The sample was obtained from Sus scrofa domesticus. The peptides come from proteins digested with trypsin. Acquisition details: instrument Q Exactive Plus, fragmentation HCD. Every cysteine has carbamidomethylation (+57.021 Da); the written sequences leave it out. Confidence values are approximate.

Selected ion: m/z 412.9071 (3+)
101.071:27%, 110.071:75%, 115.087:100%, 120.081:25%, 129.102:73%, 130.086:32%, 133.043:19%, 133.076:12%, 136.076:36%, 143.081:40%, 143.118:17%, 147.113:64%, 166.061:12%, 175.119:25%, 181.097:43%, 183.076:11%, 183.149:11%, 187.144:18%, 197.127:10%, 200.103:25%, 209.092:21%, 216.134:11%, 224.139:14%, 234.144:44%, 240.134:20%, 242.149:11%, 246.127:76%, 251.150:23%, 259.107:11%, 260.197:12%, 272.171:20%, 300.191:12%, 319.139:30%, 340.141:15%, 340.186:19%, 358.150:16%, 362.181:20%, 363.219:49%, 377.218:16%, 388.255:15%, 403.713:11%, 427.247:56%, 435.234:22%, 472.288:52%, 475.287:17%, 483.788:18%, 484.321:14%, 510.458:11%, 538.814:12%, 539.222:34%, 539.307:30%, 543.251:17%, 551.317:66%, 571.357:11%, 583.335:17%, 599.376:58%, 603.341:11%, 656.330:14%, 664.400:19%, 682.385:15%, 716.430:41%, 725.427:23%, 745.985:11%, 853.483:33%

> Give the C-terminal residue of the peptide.
The residue is lysine (K).

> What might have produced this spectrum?
1. AAQLHLQLQSK: 0.99

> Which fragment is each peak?
  101.07 imm(Q)
  110.07 imm(H)
  115.09 a2
  129.10 y1-18
  130.09 y1-17
  143.08 b2
  147.11 y1
  216.13 y2-18
  234.14 y2
  427.25 y7^2+
  475.29 y4
  483.79 y8^2+
  538.81 y9-18^2+
  539.31 y9-17^2+
  583.34 y10^2+
  603.34 y5
  716.43 y6
  853.48 y7

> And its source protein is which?
NSF attachment protein alpha (A0A8D1BL34), residues 68 to 78; the same sequence is also encoded elsewhere (other genes: 7).

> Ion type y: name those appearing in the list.
y1, y2, y4, y5, y6, y7, y8 and y10.